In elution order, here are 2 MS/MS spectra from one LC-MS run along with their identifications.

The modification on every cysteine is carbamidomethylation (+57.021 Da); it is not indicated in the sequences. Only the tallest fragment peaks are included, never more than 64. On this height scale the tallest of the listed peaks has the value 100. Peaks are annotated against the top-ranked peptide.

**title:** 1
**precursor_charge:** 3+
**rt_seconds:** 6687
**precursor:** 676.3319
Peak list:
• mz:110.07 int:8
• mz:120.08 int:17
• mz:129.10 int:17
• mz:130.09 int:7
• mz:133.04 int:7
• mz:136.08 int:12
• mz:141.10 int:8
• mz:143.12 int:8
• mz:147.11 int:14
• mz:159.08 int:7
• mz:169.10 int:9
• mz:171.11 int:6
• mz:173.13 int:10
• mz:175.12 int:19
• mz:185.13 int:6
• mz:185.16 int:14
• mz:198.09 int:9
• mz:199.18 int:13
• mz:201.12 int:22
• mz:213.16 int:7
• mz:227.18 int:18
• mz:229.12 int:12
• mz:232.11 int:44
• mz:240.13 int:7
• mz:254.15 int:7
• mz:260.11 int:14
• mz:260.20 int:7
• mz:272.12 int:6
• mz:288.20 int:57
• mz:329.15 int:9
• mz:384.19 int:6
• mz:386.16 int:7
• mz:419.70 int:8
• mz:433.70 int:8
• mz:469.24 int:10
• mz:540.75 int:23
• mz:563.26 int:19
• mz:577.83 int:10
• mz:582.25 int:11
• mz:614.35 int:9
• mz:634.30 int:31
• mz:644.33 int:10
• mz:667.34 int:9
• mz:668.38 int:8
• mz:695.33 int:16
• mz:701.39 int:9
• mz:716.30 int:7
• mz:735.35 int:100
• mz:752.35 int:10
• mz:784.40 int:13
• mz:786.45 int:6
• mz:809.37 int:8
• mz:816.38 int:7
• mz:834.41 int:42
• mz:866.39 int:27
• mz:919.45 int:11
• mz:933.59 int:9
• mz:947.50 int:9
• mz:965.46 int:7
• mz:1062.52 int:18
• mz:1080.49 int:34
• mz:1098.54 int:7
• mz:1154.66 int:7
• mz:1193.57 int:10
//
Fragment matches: immonium H 110.07 | immonium C(cam) 133.04 | a2 143.12 | b2 171.11 | int. VT-28 173.13 | y1 175.12 | int. LV-28 185.16 | int. VT 201.12 | int. LV 213.16 | int. DL 229.12 | int. GVD 272.12 | y2 288.20 | int. GGVD 329.15 | b10^2 433.70 | b12^2 540.75 | y4 563.26 | b6 582.25 | y5 634.30 | b7 695.33 | y6 735.35 | b8 752.35 | b9 809.37 | y7 834.41 | b10 866.39 | y8 947.50 | b11 965.46 | y9 1062.52 | b12 1080.49 | b13 1193.57
Candidate: AVHGGCIGGGVDLVTACDIR (confidence 99%)
Modified residues: only the fixed ones
Molecular formula: C83H139N27O28S2
Precursor mass error: +0.7 ppm
Bonds covered: 14 of 19
Protein: Delta(3,5)-Delta(2,4)-dienoyl-CoA isomerase, mitochondrial (ECH1, Q13011)
Taxon: Homo sapiens
Precursor neutral mass: 2025.974 Da

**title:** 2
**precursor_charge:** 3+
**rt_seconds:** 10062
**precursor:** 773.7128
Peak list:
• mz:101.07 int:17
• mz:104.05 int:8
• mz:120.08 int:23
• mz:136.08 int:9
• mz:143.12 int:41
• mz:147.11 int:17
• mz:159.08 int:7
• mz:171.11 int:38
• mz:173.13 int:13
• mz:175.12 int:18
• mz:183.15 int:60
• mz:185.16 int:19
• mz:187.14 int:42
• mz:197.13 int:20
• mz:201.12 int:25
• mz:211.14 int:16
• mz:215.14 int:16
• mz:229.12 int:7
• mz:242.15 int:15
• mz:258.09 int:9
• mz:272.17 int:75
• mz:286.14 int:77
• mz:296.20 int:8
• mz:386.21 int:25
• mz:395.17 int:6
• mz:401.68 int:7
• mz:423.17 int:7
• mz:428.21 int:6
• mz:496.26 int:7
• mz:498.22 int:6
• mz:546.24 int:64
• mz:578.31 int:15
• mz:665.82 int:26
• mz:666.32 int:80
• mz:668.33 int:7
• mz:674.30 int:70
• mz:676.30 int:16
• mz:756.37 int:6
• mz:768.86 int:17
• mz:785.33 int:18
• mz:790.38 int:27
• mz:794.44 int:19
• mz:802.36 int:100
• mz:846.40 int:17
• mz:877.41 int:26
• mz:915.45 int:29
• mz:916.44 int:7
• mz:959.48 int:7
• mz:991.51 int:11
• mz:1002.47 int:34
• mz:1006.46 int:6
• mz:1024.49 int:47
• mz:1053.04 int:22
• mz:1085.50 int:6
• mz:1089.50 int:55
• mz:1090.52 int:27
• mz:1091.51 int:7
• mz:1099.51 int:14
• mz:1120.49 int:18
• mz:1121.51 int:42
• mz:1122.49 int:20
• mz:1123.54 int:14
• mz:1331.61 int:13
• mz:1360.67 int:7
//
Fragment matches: immonium Q 101.07 | a2 143.12 | int. GT 159.08 | b2 171.11 | int. LS-28 173.13 | y1 175.12 | int. TL-28 187.14 | int. TL-18 197.13 | int. LS 201.12 | int. TL 215.14 | int. LD 229.12 | int. LQ 242.15 | y2 272.17 | b3 286.14 | y3 386.21 | y6^2 401.68 | y4 546.24 | b7-18 668.33 | y5 674.30 | y6-17 785.33 | y6 802.36 | y7 915.45 | y8 1002.47 | y9 1089.50 | b12-18 1099.51 | y12 1360.67
Candidate: GLDLGTESVSGTLSSLQQCNPR (confidence 99%)
Modified residues: only the fixed ones
Molecular formula: C94H159N29O37S
Precursor mass error: -0.3 ppm
Bonds covered: 12 of 21
Protein: TOM1-like protein 2 (TOM1L2, Q6ZVM7)
Taxon: Homo sapiens
Precursor neutral mass: 2318.117 Da

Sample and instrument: Species: Homo sapiens. Recorded for this sample: material: colorectal tissue, microdissected cells (FFPE); clinical group: adenoma. Dissociation method: HCD.